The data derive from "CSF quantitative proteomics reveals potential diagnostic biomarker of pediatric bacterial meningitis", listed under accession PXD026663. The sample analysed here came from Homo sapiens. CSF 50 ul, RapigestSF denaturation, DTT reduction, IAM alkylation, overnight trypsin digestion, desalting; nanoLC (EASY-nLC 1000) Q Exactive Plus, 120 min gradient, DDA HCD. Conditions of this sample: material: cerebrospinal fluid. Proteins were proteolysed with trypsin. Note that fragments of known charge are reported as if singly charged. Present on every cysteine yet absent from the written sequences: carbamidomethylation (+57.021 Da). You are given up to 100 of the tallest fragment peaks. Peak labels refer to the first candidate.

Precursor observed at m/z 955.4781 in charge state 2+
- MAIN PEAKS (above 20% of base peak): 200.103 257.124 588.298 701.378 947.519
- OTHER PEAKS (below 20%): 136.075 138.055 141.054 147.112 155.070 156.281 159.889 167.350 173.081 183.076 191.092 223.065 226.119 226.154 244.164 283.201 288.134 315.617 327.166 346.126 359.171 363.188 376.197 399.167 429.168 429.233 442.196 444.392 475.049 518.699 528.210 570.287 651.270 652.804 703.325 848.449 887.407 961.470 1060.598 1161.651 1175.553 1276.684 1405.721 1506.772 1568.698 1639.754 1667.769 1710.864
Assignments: 147.112 is y1 | 363.188 is y3 | 588.298 is y5 | 701.378 is y6 | 848.449 is y7 | 947.519 is y8 | 1060.598 is y9 | 1161.651 is y10 | 1276.684 is y11 | 1405.721 is y12 | 1506.772 is y13 | 1710.864 is y15 | 200.103 is b2 | 257.124 is b3 | 570.287 is y5-H2O | 183.076 is b2-NH3 | 226.119 is internal-PQ | 327.166 is internal-PQT | 346.126 is internal-TED | 429.233 is internal-DTIV | 442.196 is internal-PQTD
Shortlist:
1) AQGFTEDTIVFLPQTDK | near certain, 99%
PTMs: none | Molecular formula: C86H132N20O29 | Calculated monoisotopic mass: 1908.9469 Da | Error: -2.8 ppm | From protein: Prostaglandin-H2 D-isomerase (PTGDS, P41222) | Location: 169-185 | Observed mass: 1908.942 Da